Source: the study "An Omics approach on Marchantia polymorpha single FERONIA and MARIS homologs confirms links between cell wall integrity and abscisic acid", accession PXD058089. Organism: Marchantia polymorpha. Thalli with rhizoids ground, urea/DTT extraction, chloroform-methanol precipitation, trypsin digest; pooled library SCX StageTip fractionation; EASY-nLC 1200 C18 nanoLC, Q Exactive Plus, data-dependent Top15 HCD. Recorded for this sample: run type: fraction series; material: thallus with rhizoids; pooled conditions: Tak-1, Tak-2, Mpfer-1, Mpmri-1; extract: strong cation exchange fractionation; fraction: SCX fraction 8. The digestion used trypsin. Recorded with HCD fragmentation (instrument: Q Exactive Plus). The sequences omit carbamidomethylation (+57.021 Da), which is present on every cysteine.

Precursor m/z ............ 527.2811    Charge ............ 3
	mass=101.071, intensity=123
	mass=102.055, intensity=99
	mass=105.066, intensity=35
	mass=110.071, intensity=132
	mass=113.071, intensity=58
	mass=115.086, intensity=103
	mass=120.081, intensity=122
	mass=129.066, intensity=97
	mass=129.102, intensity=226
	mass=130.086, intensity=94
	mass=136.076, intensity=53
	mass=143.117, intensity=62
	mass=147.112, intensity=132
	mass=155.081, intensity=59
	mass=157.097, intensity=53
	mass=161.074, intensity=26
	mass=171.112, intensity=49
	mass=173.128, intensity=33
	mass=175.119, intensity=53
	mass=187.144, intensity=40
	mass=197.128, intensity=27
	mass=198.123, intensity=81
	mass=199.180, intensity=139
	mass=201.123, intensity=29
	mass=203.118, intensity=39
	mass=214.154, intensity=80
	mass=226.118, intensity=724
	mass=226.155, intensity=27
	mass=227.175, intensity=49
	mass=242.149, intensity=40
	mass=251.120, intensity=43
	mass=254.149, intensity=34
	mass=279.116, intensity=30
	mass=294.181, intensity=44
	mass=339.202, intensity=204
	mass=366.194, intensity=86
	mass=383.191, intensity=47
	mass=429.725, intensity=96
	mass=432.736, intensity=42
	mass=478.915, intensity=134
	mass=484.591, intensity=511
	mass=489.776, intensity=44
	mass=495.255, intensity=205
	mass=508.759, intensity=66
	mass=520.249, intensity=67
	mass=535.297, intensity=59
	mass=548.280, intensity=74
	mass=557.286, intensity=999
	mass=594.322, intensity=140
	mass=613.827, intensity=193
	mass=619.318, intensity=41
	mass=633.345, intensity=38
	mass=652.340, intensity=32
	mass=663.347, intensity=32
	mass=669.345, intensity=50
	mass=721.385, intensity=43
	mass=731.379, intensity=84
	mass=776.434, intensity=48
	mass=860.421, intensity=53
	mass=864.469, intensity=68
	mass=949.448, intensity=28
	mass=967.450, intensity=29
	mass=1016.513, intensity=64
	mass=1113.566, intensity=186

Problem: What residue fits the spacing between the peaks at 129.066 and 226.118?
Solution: The distance between the peaks is 97.052, which fits the residue mass of proline (P), 97.053.

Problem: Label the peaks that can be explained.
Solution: 147.112 y(1) +K | 294.181 y(2) +F | 495.255 y(5) +GGS | 594.322 y(6) +V | 731.379 y(7) +H | 366.194 y(7)^2 | 860.421 y(8) +E | 1016.513 y(10) +GV | 508.759 y(10)^2 | 1113.566 y(11) +P | 557.286 y(11)^2 | 613.827 y(12)^2 +I | 484.591 y(14)^3 +PQ | 129.066 b(2) +GA | 226.118 b(3) +P | 129.102 y(1)-H2O | 130.086 y(1)-NH3 | 548.280 y(11)-H2O^2 | 669.345 y(13)-NH3^2 | 101.071 a(2) | 198.123 a(3) | 155.081 int PG | 157.097 int GV | 214.154 int QI-CO | 242.149 int QI | 254.149 int PGV | 339.202 int PQI | 383.191 int PGVE | 520.249 int PGVEH | 619.318 int PGVEHV | 102.055 Imm-E | 110.071 Imm-H | 120.081 Imm-F

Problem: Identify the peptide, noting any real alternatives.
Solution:
1. GAPQIPGVEHVGGSFK 0.99